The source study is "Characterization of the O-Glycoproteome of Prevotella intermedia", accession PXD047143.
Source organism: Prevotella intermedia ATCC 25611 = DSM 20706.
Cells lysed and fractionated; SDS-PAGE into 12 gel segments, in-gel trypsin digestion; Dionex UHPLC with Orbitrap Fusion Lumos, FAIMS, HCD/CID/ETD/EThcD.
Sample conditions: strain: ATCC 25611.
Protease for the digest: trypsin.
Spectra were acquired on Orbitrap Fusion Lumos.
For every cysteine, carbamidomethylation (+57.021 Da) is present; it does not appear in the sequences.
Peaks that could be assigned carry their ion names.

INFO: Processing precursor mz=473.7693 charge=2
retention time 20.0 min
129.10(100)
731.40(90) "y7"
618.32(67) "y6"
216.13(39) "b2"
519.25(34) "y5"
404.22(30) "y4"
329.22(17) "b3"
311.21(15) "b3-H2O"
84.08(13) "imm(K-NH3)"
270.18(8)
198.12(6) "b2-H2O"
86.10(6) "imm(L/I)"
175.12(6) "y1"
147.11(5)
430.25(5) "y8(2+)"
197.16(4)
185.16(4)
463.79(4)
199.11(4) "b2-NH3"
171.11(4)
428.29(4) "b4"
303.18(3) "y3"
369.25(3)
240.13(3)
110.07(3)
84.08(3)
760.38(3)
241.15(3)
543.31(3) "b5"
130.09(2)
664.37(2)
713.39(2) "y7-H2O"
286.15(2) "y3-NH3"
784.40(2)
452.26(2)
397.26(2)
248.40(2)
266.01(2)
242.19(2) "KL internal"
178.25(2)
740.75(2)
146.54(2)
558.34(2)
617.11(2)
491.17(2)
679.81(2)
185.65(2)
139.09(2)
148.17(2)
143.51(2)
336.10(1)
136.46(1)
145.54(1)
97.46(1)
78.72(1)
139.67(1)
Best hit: SKLVDTAGR
Reliability: firm
Calculated monoisotopic mass: 945.5243 Da; Intensity explained: 65%; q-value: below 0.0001; Order not shown by the fragments: A7-G8